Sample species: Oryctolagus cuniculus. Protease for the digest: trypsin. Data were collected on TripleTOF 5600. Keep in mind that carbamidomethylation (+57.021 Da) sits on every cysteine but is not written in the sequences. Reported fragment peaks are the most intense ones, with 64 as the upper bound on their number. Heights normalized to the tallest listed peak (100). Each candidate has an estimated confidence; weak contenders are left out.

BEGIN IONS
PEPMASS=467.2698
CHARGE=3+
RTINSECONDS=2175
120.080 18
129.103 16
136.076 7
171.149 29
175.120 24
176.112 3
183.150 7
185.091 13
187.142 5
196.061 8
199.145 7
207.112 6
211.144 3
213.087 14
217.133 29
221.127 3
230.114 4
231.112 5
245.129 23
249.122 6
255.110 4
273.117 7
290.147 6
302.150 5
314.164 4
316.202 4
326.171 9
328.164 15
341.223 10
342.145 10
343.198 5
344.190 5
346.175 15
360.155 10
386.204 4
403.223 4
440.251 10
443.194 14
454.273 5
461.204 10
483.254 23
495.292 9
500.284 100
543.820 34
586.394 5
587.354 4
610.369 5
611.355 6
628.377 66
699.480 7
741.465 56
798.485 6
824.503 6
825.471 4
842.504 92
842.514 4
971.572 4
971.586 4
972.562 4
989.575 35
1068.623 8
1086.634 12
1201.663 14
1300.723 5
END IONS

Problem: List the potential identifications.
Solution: VVDPFTIKPLDR
P(correct): 0.99
Other possibilities: none in contention

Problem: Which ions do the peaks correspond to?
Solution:
| m/z | ion |
|---|---|
| 175.120 | y1 |
| 290.147 | y2 |
| 500.284 | y4 |
| 628.377 | y5 |
| 741.465 | y6 |
| 842.514 | y7 |
| 989.575 | y8 |
| 495.292 | y8^2+ |
| 1086.634 | y9 |
| 543.820 | y9^2+ |
| 1201.663 | y10 |
| 1300.723 | y11 |
| 199.145 | b2 |
| 273.117 | y2-17 |
| 386.204 | y3-17 |
| 483.254 | y4-17 |
| 610.369 | y5-18 |
| 611.355 | y5-17 |
| 824.503 | y7-18 |
| 825.471 | y7-17 |
| 971.572 | y8-18 |
| 972.562 | y8-17 |
| 1068.623 | y9-18 |
| 171.149 | a2 |
| 183.150 | int PL-28 |
| 185.091 | int DP-28 |
| 211.144 | int PL |
| 213.087 | int DP |
| 217.133 | int PF-28 |
| 221.127 | int FT-28 |
| 231.112 | int FT-18 |
| 245.129 | int PF |
| 249.122 | int FT |
| 326.171 | int PLD |
| 328.164 | int PFT-18 |
| 346.175 | int PFT |
| 360.155 | int DPF |
| 461.204 | int DPFT |
| 587.354 | int PFTIK |
| 120.080 | imm(F) |